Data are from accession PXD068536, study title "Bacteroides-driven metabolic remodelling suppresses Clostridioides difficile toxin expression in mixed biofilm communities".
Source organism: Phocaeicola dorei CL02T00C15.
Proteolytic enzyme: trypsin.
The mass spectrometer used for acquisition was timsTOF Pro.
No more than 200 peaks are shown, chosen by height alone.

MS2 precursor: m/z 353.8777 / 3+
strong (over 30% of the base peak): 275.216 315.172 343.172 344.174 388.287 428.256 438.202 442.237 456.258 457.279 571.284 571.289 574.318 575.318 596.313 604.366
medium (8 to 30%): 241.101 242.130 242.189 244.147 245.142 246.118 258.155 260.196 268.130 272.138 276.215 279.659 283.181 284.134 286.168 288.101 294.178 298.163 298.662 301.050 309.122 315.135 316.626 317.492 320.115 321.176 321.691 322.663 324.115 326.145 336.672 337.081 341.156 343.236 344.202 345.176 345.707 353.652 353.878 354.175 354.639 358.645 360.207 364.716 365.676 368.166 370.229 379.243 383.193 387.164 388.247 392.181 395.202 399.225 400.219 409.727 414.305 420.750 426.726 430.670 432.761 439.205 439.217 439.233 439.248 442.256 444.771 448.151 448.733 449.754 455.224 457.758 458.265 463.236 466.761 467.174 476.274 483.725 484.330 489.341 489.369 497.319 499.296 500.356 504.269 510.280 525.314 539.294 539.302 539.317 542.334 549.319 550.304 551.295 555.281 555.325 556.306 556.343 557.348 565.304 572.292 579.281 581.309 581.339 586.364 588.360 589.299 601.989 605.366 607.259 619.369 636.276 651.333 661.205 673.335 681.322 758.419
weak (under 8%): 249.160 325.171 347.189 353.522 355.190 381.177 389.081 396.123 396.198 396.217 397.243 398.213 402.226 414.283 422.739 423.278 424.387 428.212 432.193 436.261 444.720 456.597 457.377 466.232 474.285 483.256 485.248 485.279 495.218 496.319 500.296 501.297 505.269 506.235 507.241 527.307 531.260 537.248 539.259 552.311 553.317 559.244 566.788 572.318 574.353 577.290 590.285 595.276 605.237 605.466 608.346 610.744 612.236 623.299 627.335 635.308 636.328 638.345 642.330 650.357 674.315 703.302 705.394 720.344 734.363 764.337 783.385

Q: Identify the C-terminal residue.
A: That is lysine (K).

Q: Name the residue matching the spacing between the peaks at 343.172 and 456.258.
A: The match is leucine or isoleucine (L/I): gap 113.086, residue mass 113.084.

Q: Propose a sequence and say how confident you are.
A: RDAIDTLKK
Chance of being right: 95%

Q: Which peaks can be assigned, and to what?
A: 343.172 b3, 456.258 b4, 604.366 y5, 571.284 b5, 315.172 a3, 388.287 y3, 344.174 b3+i, 489.341 y4, 586.364 y5-18, 439.233 b4-17, 272.138 b2, 605.366 y5+i, 353.878 p(3+), 336.672 b6(2+), 458.265 int. DTLK, 294.178 y5-17(2+), 572.292 b5+i, 326.145 b3-17, 343.236 int. TLK